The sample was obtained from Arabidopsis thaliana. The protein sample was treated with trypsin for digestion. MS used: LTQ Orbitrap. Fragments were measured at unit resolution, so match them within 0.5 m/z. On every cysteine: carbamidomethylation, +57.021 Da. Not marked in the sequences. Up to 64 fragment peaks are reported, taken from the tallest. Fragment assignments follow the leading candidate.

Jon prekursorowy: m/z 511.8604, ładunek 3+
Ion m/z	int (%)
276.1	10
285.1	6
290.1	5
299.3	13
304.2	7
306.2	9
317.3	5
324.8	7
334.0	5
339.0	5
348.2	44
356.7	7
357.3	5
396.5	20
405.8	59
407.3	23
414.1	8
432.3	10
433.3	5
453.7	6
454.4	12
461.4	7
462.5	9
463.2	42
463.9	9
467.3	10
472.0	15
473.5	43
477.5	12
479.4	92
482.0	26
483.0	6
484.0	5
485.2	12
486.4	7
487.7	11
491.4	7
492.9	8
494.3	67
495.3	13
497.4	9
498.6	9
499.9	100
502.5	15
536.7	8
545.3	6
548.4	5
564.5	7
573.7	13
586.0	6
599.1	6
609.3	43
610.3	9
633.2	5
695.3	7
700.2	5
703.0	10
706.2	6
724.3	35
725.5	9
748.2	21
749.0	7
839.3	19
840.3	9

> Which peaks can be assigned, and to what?
299.3: b5-H3PO4++
306.2: y2
348.2: b5++
356.7: b6-H3PO4++
405.8: b6++
407.3: y3
414.1: b7-H3PO4++
463.2: b7++
479.4: parent-H3PO4+++
494.3: y4
495.3: y4 isotope
609.3: y5
610.3: y5 isotope
695.3: b5
724.3: y6
725.5: y6 isotope
839.3: y7
840.3: y7 isotope

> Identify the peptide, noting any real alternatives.
HKS(+79.97)FDDDDSTMR
ID confidence: confident

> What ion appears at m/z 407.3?
m/z 407.3, ion y3, the last 3 residues (TMR), charge 1+.

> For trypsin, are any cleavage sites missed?
1, located after K2.